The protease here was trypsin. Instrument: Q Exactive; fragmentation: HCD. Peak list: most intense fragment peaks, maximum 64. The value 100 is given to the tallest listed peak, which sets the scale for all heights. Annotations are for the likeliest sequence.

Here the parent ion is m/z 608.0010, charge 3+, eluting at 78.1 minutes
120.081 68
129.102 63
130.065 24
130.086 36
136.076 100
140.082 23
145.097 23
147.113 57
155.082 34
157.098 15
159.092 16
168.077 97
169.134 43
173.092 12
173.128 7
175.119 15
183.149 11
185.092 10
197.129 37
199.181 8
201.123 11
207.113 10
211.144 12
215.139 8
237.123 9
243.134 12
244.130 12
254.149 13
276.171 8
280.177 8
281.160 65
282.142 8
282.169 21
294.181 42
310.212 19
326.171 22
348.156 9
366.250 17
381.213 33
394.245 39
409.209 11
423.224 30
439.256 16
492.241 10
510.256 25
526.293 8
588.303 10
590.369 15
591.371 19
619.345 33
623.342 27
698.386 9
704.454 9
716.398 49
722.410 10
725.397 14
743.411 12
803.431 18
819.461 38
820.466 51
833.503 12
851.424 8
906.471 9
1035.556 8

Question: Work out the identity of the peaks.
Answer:
m/z 147.113: y1 +K
m/z 294.181: y2 +F
m/z 409.209: y3 +D
m/z 619.345: y5 +PL
m/z 716.398: y6 +P
m/z 803.431: y7 +S
m/z 244.130: b2 +KD
m/z 743.411: b6
m/z 906.471: b7 +Y
m/z 129.102: y1-H2O
m/z 130.086: y1-NH3
m/z 276.171: y2-H2O
m/z 698.386: y6-H2O
m/z 326.171: b3-NH3
m/z 439.256: b4-NH3
m/z 725.397: b6-H2O
m/z 423.224: int(PPLD)
m/z 120.081: Imm-F
m/z 136.076: Imm-Y
m/z 159.092: Imm-W

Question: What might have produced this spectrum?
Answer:
1. KDVLWTYLSPPLDFK: 99%

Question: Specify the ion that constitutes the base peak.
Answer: m/z 136.076 corresponds to Imm-Y, i.e. the immonium ion of tyrosine.

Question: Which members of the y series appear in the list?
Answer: y1, y2, y3, y5, y6 and y7.